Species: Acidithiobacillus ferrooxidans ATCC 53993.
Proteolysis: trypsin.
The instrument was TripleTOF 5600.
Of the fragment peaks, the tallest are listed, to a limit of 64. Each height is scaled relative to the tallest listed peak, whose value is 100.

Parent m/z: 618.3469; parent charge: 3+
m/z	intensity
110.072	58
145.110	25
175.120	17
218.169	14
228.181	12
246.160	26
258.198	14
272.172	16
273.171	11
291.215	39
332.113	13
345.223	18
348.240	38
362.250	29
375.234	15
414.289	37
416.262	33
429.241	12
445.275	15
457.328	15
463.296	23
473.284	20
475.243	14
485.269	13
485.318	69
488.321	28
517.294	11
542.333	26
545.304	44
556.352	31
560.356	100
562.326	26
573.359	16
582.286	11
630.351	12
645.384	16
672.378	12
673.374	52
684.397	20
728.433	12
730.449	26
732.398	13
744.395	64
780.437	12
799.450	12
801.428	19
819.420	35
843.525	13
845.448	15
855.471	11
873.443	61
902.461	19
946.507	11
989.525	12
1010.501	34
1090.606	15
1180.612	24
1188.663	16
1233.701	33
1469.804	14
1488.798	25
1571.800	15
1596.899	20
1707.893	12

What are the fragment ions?
ion	m/z
y1	291.215
y2	362.250
y3	463.296
y4	560.356
y6	730.449
b1	246.160
b2	345.223
b3	416.262
b4	545.304
b5	673.374
b6	744.395
b7	873.443
b8	1010.501
b10	1180.612
y4-H2O	542.333
b10-NH3 2+	582.286
a7	845.448
H immonium	110.072
cleaved tag	145.110

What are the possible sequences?
[+144.1021]-TVAEQAEHLGIPTAK[+144.1021], probability 99%

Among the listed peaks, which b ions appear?
b1, b2, b3, b4, b5, b6, b7, b8 and b10.

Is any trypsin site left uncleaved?
Missed sites: 0.